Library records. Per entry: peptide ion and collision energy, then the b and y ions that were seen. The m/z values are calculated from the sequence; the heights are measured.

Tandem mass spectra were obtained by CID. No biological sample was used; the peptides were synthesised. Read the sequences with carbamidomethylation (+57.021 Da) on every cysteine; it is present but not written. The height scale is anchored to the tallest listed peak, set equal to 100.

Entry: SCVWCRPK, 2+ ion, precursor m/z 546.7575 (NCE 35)
> 244.1656 <8> "y2"
> 248.0699 <30> "b2"
> 280.6523 <1> "y4++"
> 347.1384 <17> "b3"
> 373.6920 <3> "y5++"
> 400.2667 <17> "y3"
> 423.2262 <16> "y6++"
> 425.1783 <2> "b6++"
> 473.7047 <2> "b7++"
> 503.2415 <14> "y7++"
> 533.2177 <8> "b4"
> 560.2973 <40> "y4"
> 693.2484 <3> "b5"
> 746.3766 <100> "y5"
> 845.4451 <50> "y6"
> 849.3494 <21> "b6"
> 946.4022 <1> "b7"
> 1005.4757 <1> "y7"

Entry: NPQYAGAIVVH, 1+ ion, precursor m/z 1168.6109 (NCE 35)
> 340.1616 <1> "b3"
> 354.2136 <2> "y3"
> 467.2976 <3> "y4"
> 503.2249 <5> "b4"
> 538.3348 <2> "y5"
> 574.2620 <6> "b5"
> 595.3562 <8> "y6"
> 631.2834 <2> "b6"
> 666.3933 <9> "y7"
> 702.3206 <26> "b7"
> 815.4046 <62> "b8"
> 829.4567 <34> "y8"
> 914.4730 <88> "b9"
> 957.5153 <25> "y9"
> 1013.5414 <100> "b10"
> 1054.5680 <21> "y10"

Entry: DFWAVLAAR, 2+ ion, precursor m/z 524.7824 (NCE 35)
> 175.1190 <16> "y1"
> 246.1561 <40> "y2"
> 263.1026 <23> "b2"
> 265.1765 <1> "y5++"
> 317.1932 <67> "y3"
> 393.7347 <45> "y7++"
> 430.2773 <100> "y4"
> 449.1819 <69> "b3"
> 467.2689 <8> "y8++"
> 520.2191 <7> "b4"
> 529.3456 <21> "y5"
> 600.3828 <80> "y6"
> 619.2875 <87> "b5"
> 732.3715 <66> "b6"
> 786.4621 <86> "y7"
> 803.4086 <55> "b7"
> 874.4457 <15> "b8"

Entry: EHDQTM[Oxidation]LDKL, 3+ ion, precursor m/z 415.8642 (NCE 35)
> 132.1019 <7> "y1"
> 134.0580 <1> "b2++"
> 188.1155 <1> "y3++"
> 244.6576 <6> "y4++"
> 255.6008 <1> "b4++"
> 260.1969 <7> "y2"
> 267.1088 <3> "b2"
> 306.1246 <9> "b5++"
> 318.1753 <36> "y5++"
> 368.6991 <12> "y6++"
> 375.2238 <28> "y3"
> 379.6423 <43> "b6++"
> 382.1357 <1> "b3"
> 436.1844 <6> "b7++"
> 488.3079 <100> "y4"
> 490.2419 <5> "y8++"
> 493.6978 <8> "b8++"
> 510.1943 <7> "b4"
> 557.7453 <25> "b9++"
> 558.7713 <4> "y9++"
> 611.2420 <8> "b5"
> 635.3433 <17> "y5"
> 736.3909 <1> "y6"
> 758.2774 <3> "b6"
> 871.3615 <1> "b7"
> 986.3884 <2> "b8"

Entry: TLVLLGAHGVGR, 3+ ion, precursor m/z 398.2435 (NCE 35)
> 116.5738 <1> "y2++"
> 215.1390 <80> "b2"
> 232.1404 <1> "y2"
> 298.6668 <2> "y6++"
> 314.2074 <19> "b3"
> 327.1775 <40> "y7++"
> 331.2088 <1> "y3"
> 388.2303 <4> "y4"
> 403.2502 <1> "b8++"
> 427.2915 <6> "b4"
> 431.7609 <1> "b9++"
> 481.2951 <2> "b10++"
> 489.7958 <100> "y10++"
> 509.8058 <1> "b11++"
> 525.2892 <2> "y5"
> 540.3755 <6> "b5"
> 546.3378 <5> "y11++"
> 596.3263 <1> "y6"
> 597.3970 <1> "b6"
> 653.3478 <2> "y7"
> 668.4341 <1> "b7"
> 766.4318 <1> "y8"
> 805.4930 <1> "b8"
> 862.5145 <1> "b9"
> 879.5159 <1> "y9"
> 1018.6044 <1> "b11"
> 1091.6683 <1> "y11"